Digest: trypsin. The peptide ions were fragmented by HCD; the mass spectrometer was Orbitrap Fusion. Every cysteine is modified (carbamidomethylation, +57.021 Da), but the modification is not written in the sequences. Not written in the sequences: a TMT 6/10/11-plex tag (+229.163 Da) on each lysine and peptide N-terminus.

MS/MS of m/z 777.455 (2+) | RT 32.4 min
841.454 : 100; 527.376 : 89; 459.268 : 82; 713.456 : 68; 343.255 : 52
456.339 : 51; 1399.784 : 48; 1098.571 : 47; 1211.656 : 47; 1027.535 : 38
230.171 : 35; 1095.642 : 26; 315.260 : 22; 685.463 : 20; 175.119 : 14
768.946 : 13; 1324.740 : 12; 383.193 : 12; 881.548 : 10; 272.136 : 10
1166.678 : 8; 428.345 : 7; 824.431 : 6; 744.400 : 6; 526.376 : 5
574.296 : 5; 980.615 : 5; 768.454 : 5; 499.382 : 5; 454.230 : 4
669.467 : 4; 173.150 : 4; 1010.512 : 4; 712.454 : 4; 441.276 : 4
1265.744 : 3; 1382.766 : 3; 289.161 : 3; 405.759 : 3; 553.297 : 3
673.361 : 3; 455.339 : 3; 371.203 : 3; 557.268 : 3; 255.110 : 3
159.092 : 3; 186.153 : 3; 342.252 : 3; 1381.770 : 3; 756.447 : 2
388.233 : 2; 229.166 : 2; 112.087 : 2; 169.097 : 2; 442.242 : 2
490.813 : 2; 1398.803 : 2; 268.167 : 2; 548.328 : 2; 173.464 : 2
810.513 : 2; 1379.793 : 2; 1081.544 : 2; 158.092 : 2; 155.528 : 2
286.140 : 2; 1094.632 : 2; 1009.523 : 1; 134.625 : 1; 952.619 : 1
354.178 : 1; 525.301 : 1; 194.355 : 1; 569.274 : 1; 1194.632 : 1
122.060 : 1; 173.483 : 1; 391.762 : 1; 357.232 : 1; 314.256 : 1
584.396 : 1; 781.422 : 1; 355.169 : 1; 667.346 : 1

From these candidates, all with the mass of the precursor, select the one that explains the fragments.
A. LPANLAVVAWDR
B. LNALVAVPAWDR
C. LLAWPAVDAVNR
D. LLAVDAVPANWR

It is C, LLAWPAVDAVNR. Looking at matched b and y ions, we get 4 for A, 4 for B, 22 for C and 8 for D.

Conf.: near certain
Interpreted peaks:
immonium R-NH3: 112.087
y1-NH3: 158.092
immonium W: 159.092
PA internal: 169.097
y1: 175.119
whole tag: 230.171
PAV internal: 268.167
y2-NH3: 272.136
AVD internal: 286.140
y2: 289.161
a1: 315.260
b1: 343.255
y3-NH3: 371.203
PAVD internal: 383.193
y3: 388.233
a2: 428.345
y4-NH3: 442.242
PAVDA internal: 454.230
b2: 456.339
y4: 459.268
a3: 499.382
b3: 527.376
PAVDAV internal: 553.297
y5-NH3: 557.268
y5: 574.296
y6: 673.361
a4: 685.463
b4: 713.456
y7: 744.400
p-H2O²⁺: 768.454
p-NH3²⁺: 768.946
b5: 810.513
y8-NH3: 824.431
y8: 841.454
b6: 881.548
a7: 952.619
b7: 980.615
y9-H2O: 1009.523
y9-NH3: 1010.512
y9: 1027.535
y10-NH3: 1081.544
b8: 1095.642
y10: 1098.571
b9: 1166.678
y11-NH3: 1194.632
y11: 1211.656
b10: 1265.744
b11: 1379.793